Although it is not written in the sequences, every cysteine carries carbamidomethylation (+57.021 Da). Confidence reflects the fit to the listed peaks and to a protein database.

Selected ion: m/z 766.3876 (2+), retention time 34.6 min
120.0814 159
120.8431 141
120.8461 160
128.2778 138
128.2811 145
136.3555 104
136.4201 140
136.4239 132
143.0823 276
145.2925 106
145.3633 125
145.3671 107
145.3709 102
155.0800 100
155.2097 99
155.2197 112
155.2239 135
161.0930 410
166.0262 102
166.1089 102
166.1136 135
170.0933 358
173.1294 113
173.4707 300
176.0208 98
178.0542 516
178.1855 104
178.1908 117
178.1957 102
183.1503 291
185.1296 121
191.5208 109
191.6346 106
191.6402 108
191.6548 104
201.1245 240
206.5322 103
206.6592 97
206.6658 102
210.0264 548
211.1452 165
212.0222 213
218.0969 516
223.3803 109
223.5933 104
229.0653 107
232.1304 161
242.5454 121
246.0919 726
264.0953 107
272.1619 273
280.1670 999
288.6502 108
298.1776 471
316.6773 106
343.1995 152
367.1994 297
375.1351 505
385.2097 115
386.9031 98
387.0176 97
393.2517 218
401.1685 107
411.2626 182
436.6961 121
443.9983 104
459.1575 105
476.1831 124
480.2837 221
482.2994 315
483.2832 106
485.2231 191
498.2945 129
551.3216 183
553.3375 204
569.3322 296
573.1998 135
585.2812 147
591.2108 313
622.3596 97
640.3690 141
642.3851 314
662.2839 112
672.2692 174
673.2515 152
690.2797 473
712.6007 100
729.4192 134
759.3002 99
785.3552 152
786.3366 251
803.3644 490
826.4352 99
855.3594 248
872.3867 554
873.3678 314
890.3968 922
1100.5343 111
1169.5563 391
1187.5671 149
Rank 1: NMETDVLSPISLAAA [high, 99%]
Chemical formula: C65H110N16O24S
Error: +0.4 ppm
Cleavages seen: 11 of 14
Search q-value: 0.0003
Residues the ladder does not order: N1-M2, P9-I10
Fragment matches: y2 = 161.0930; y3 = 232.1304; y7 = 642.3851; y8 = 729.4192; b2 = 246.0919; b3 = 375.1351; b4 = 476.1831; b5 = 591.2108; b6 = 690.2797; b7 = 803.3644; b8 = 890.3968; b10 = 1100.5343; b11 = 1187.5671; y2-H2O = 143.0823; b2-NH3 = 229.0653; b4-NH3 = 459.1575; b5-H2O = 573.1998; b6-H2O = 672.2692; b6-NH3 = 673.2515; b7-H2O = 785.3552; b7-NH3 = 786.3366; b8-H2O = 872.3867; b8-NH3 = 873.3678; b11-H2O = 1169.5563; a2 = 218.0969; a6 = 662.2839; internal SLA = 272.1619; internal LSP-H2O = 280.1670; internal LSP = 298.1776; internal SLAA = 343.1995; internal SPIS = 385.2097; internal LSPI = 411.2626; internal PISLA = 482.2994; internal PISLAA = 553.3375

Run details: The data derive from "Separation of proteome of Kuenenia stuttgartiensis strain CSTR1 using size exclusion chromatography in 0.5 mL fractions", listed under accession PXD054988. Source species: Candidatus Kuenenia stuttgartensis. Sample conditions: run type: fraction series; strain: CSTR1; material: cell extract; extract: size exclusion fraction F3 (0.5 mL); fraction: F3. Digestion protease: trypsin. Tandem mass spectra were obtained on Orbitrap Fusion by means of HCD fragmentation.